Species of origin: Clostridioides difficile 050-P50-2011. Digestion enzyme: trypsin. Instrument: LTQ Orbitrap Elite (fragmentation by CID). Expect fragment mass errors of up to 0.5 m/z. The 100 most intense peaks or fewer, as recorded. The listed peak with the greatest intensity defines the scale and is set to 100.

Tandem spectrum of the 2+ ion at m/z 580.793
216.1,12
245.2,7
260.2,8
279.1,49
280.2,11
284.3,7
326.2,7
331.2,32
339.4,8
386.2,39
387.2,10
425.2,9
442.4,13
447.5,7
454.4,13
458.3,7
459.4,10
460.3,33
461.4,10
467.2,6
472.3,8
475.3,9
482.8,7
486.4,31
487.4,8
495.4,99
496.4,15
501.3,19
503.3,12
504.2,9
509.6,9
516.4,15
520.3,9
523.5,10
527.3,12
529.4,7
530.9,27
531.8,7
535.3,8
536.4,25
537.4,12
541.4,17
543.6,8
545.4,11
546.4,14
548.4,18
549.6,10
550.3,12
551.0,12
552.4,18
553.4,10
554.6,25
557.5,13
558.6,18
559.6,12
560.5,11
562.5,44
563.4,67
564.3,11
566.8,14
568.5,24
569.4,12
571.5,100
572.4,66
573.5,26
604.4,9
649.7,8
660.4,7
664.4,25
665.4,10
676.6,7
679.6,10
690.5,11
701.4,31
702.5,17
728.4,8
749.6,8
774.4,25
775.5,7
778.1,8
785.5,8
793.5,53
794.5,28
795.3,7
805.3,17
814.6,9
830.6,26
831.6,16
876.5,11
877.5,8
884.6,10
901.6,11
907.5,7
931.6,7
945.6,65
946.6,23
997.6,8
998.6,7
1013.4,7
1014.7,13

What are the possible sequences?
{"TNDEQLEALK": "almost certain"}

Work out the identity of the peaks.
260.2 → y_2
573.5 → y_5
830.6 → y_7
945.6 → y_8
216.1 → b_2
331.2 → b_3
901.6 → b_8
1014.7 → b_9
460.3 → b_4 or y_4
701.4 → y_6 or b_6
571.5 → p-H2O++
831.6 → y_7 isotope
946.6 → y_8 isotope

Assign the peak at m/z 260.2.
At m/z 260.2: y_2, corresponding to the last 2 residues (LK), charge 1+.

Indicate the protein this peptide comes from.
Transporter substrate-binding domain-containing protein (KRQ00_001547, A0A9P3YNK4), residues 188 to 197 (shared; other genes: 6).

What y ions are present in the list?
y2, y5, y7 and y8.